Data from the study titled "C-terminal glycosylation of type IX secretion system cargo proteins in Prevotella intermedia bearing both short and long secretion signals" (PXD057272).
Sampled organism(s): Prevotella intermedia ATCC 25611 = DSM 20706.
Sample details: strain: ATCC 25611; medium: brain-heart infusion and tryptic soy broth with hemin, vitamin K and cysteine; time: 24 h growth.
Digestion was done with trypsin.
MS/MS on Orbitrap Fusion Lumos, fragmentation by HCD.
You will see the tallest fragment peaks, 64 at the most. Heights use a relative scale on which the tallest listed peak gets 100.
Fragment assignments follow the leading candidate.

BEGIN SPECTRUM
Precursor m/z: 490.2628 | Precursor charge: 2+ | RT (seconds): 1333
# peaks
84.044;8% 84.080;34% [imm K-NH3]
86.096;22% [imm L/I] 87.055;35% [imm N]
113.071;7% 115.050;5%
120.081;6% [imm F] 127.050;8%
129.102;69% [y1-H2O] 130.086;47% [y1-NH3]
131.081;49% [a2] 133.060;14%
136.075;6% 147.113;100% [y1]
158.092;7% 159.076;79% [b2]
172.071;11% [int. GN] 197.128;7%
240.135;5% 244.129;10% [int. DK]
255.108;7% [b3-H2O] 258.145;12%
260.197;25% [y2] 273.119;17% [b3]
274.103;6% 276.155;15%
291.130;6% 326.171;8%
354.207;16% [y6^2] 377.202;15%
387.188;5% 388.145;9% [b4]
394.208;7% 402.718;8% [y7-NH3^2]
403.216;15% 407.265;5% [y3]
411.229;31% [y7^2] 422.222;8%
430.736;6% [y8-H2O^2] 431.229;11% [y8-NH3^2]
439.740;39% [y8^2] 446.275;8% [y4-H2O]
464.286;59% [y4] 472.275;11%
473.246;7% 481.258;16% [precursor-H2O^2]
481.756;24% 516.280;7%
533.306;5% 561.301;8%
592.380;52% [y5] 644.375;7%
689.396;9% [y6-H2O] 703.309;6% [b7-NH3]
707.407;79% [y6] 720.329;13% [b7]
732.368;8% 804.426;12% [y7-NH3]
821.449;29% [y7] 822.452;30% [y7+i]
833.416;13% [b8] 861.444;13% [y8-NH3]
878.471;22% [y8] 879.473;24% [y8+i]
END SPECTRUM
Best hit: TGNDKGFLK, probability 99%
Modifications: none
Monoisotopic mass: 978.5134 Da
Precursor error: -2.4 ppm
Intensity explained: 81%
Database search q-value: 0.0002
Measured neutral mass: 978.511 Da
Stretches of unproven order: none